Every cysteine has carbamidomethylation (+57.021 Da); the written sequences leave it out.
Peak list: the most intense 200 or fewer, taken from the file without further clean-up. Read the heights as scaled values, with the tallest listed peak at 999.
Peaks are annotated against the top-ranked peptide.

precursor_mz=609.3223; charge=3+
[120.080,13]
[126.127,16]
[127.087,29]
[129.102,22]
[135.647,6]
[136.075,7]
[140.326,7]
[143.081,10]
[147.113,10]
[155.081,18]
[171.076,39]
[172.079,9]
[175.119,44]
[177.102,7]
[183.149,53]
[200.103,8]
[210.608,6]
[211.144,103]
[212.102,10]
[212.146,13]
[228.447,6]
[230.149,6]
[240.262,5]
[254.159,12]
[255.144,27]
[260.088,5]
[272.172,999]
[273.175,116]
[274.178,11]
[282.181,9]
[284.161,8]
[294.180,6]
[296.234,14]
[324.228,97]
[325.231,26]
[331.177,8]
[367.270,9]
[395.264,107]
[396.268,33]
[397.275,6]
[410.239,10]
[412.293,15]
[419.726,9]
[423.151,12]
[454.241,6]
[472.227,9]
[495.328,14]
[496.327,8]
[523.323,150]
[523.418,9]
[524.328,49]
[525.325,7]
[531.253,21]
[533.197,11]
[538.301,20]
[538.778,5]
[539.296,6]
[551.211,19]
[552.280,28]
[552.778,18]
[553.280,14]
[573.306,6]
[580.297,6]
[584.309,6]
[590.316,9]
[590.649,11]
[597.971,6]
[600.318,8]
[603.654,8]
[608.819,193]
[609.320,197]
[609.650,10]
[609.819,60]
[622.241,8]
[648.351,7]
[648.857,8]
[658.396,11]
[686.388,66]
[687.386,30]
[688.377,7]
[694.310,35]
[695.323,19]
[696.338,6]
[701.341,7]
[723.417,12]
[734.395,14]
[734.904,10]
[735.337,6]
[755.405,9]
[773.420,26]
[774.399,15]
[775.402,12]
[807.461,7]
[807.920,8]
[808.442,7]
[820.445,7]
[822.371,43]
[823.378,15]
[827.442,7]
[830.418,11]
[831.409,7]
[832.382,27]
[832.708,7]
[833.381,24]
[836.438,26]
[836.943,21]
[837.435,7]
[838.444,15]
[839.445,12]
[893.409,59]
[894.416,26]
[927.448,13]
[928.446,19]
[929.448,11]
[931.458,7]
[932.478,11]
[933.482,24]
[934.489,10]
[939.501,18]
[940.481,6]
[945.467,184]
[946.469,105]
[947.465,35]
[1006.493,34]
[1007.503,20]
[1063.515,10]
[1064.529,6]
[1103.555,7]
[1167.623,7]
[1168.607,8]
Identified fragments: 147.113 -> y1 | 294.180 -> y2 | 538.301 -> y4 | 723.417 -> y6 | 838.444 -> y7 | 419.726 -> y7(2+) | 584.309 -> y10(2+) | 648.351 -> y11(2+) | 734.395 -> y13(2+) | 836.438 -> y15(2+) | 590.316 -> y16(3+) | 155.081 -> b2 | 212.102 -> b3 | 531.253 -> b6 | 129.102 -> y1-18 | 127.087 -> a2 | 609.320 -> precursor(3+) | 120.080 -> Imm-F | 590.649 -> y16(3+) M+1 | 609.650 -> precursor(3+) M+1 | 648.857 -> y11(2+) M+1 | 836.943 -> y15(2+) M+1 | 839.445 -> y7 M+1
Peptide call: GPGFATKDITN[Deamidated]GKPFFK (very likely)
Molecular formula: C86H128N20O24 | Error: +2.2 ppm | Explained intensity: 12% | Backbone bonds with an ion: 11 of 16 | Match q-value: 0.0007 | Neutral mass: 1824.945 Da | Order not shown by the fragments: A5-T6, D8-T10, G12-K13, P14-F15

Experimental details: Taxonomy: Rattus norvegicus. Conditions of this sample: material: decellularized polycaprolactone fiber reinforced biotube. Proteins were subjected to digestion with trypsin. Instrument: Orbitrap Fusion, HCD.